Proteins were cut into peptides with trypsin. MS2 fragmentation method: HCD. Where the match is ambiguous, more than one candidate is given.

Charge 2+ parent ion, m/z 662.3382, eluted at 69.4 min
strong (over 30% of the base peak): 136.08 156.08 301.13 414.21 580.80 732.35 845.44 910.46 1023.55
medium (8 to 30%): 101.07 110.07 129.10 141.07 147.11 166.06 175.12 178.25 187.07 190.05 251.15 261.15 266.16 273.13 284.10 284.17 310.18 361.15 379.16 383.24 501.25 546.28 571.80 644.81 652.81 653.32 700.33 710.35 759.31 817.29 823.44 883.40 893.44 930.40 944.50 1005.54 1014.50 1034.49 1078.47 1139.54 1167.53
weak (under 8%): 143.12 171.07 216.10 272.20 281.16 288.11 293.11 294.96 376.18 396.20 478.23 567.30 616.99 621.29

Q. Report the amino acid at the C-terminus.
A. Lysine, written K.

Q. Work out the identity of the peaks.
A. [(101.07, "Q immonium"), (110.07, "H immonium"), (129.10, "y1-H2O"), (136.08, "Y immonium"), (147.11, "y1"), (216.10, "int(SQ)"), (251.15, "int(HL)"), (273.13, "a2"), (301.13, "b2"), (310.18, "y2"), (396.20, "b3-H2O"), (414.21, "b3"), (501.25, "b4"), (571.80, "y10-H2O++"), (580.80, "y10++"), (653.32, "y5"), (710.35, "y6"), (823.44, "y7"), (893.44, "y8-NH3"), (910.46, "y8"), (1005.54, "y9-H2O"), (1014.50, "b9"), (1023.55, "y9")]

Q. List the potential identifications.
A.
* YHLSLGSQQYK (0.99)

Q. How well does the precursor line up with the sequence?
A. The calculated m/z is 662.3382, so the error is 0.0 ppm.

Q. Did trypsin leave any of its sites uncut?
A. No, none.

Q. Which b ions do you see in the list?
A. b2, b3, b4 and b9.

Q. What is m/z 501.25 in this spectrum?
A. The m/z 501.25 peak is b4, meaning the first 4 residues (YHLS), charge 1+.